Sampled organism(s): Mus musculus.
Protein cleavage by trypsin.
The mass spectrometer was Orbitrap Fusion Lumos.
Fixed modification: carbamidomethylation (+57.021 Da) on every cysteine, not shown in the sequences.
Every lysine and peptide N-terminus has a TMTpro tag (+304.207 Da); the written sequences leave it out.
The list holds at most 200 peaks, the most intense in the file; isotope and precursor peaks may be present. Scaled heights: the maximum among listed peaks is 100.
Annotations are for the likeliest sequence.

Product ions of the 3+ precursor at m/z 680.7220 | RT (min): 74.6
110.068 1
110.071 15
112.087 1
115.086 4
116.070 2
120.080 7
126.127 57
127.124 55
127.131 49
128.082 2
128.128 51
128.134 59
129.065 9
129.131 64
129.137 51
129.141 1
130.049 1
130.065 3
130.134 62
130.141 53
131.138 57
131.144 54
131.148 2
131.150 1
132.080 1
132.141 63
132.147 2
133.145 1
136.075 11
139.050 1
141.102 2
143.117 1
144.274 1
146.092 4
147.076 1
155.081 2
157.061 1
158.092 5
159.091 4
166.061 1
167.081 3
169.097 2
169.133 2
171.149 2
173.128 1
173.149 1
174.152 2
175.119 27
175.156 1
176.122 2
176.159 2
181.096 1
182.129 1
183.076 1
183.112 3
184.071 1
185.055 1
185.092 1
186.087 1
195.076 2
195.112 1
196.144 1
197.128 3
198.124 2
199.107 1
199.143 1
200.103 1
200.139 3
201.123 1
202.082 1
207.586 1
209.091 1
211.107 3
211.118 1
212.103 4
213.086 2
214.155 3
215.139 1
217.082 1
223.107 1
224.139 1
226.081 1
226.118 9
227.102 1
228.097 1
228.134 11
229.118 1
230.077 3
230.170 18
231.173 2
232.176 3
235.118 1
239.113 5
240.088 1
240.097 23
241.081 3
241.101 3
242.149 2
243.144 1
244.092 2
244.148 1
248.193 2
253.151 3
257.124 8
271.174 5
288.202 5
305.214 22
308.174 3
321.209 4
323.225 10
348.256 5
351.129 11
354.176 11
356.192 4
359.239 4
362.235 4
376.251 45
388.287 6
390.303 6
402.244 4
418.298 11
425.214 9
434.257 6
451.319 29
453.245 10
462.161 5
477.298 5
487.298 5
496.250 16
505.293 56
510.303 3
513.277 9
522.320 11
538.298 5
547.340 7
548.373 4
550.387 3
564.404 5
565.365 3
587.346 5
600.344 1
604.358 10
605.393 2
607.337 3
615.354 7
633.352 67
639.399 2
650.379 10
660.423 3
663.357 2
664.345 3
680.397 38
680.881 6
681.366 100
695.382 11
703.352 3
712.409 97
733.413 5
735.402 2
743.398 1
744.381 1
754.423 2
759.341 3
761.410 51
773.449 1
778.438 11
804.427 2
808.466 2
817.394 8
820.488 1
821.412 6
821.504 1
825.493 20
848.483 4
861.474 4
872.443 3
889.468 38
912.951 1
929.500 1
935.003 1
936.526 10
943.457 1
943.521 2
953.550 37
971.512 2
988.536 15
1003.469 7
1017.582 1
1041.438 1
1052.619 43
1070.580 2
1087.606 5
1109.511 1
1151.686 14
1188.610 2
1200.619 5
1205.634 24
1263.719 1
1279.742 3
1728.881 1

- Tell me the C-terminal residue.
  Arginine (R).

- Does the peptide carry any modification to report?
  None.

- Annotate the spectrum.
  112.087 -> imm. R-NH3; 126.127 -> reporter; 127.124 -> reporter; 127.131 -> reporter; 128.128 -> reporter; 128.134 -> reporter; 129.131 -> reporter; 129.137 -> reporter; 129.141 -> reporter; 130.134 -> reporter; 130.141 -> reporter; 131.138 -> reporter; 131.144 -> reporter; 131.148 -> reporter; 131.150 -> reporter; 132.141 -> reporter; 132.147 -> reporter; 133.145 -> reporter; 158.092 -> y1-NH3; 171.149 -> internal VV-CO; 175.119 -> y1; 176.122 -> y1 isotope; 198.124 -> internal PQ-CO; 199.143 -> internal VV; 200.103 -> internal QA; 200.139 -> internal QV-CO; 214.155 -> internal QI-CO; 226.118 -> internal PQ; 228.134 -> internal QV; 242.149 -> internal QI; 257.124 -> internal QQ; 271.174 -> y2-NH3; 288.202 -> y2; 305.214 -> tag ion; 348.256 -> a1; 354.176 -> internal PQQ; 356.192 -> internal QQV; 359.239 -> y3; 376.251 -> b1; 425.214 -> internal PQQA; 477.298 -> a2; 487.298 -> y4; 505.293 -> b2; 538.298 -> internal PQQAL; 615.354 -> y5; 633.352 -> b3; 695.382 -> y6-NH3; 712.409 -> y6; 733.413 -> a4; 743.398 -> b4-H2O; 744.381 -> b4-NH3; 761.410 -> b4; 808.466 -> y7-NH3; 825.493 -> y7; 861.474 -> a5; 872.443 -> b5-NH3; 889.468 -> b5; 936.526 -> y8-NH3; 953.550 -> y8; 971.512 -> b6-NH3; 988.536 -> b6; 1052.619 -> y9; 1070.580 -> b7-NH3; 1087.606 -> b7; 1151.686 -> y10; 1279.742 -> y11

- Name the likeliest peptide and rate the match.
  AEQQQVVQIPQQALR
Est. probability: 0.99

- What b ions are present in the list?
  b1, b2, b3, b4, b5, b6 and b7.

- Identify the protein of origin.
  Transcription factor Sp2 (Sp2, Q9D2H6), residues 307 to 321.

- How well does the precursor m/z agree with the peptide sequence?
  The calculated value is m/z 680.7222, and the resulting error is -0.3 ppm.

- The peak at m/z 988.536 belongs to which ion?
  The annotation at m/z 988.536 is b6, which stands for the first 6 residues (AEQQQV), charge 1+.